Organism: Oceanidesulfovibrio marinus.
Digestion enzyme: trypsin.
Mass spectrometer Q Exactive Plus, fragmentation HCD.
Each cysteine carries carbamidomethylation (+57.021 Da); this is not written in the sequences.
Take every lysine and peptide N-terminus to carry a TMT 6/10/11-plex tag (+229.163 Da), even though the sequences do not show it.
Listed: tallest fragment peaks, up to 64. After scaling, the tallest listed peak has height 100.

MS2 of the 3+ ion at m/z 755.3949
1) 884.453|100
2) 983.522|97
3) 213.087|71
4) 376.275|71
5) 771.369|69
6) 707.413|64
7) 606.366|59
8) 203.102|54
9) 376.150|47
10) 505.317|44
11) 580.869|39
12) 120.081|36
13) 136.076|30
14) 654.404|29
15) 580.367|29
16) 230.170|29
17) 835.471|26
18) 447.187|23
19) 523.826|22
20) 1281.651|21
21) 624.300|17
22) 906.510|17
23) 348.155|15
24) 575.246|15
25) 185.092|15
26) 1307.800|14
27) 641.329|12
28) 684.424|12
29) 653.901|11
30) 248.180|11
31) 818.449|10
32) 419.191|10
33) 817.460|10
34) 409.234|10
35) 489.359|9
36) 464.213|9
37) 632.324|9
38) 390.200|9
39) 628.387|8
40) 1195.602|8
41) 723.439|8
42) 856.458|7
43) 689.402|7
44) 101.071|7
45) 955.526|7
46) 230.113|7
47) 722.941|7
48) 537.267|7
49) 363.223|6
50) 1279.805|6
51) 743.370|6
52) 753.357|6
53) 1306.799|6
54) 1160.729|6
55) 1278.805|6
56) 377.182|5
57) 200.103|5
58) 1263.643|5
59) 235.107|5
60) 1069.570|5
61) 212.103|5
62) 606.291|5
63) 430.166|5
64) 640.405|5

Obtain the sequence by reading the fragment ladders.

Precursor neutral mass is 2263.163 Da (m/z 755.3949, charge state 3+).

The y series is read from the C-terminus and starts from water plus a proton (19.018):
y1 376.275: +357.257 = K(+229.16)
y2 505.317: +129.042 = E
y3 606.366: +101.049 = T
y4 707.413: +101.047 = T
y5 835.471: +128.058 = Q
y6 906.510: +71.039 = A
y7 1069.570: +163.060 = Y
y9 1281.651: +212.081 = a gap (could be D + P, in either order)
From the end of the y ladder to the whole peptide (MH+): 982.52 = a gap, left open

The b series is read from the N-terminus and starts from a proton (1.007):
b1 390.200: +389.193 = C(+57.02) with the terminal +229.16
b2 537.267: +147.067 = F
b3 624.300: +87.033 = S
b4 771.369: +147.069 = F
b5 884.453: +113.084 = L/I
b6 983.522: +99.069 = V
b8 1195.602: +212.080 = a gap (could be D + P, in either order)

From these steps alone: CFSFLV<212.080>YAQTTEK. Leu and Ile weigh the same, so both are written L.

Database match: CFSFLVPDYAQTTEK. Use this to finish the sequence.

212.080: PD, 212.080 by calculation
Total: 2263.160 Da calculated, 2263.163 Da from the precursor.

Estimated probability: 0.99
Fragment annotation: 101.071: imm(Q) | 120.081: imm(F) | 136.076: imm(Y) | 185.092: PD-CO internal | 200.103: AQ internal | 203.102: TT internal | 212.103: QT-H2O internal | 213.087: PD internal | 230.113: QT internal | 230.170: whole tag | 235.107: FS internal | 376.150: PDY internal | 376.275: y1 | 390.200: b1 | 409.234: y5-H2O++ | 447.187: PDYA internal | 464.213: YAQT internal | 505.317: y2 | 537.267: b2 | 575.246: PDYAQ internal | 606.291: b3-H2O | 606.366: y3 | 624.300: b3 | 632.324: y9-H2O++ | 641.329: y9++ | 689.402: y4-H2O | 707.413: y4 | 743.370: a4 | 753.357: b4-H2O | 771.369: b4 | 817.460: y5-H2O | 818.449: y5-NH3 | 835.471: y5 | 856.458: a5 | 884.453: b5 | 906.510: y6 | 955.526: a6 | 983.522: b6 | 1069.570: y7 | 1195.602: b8 | 1263.643: y9-H2O | 1281.651: y9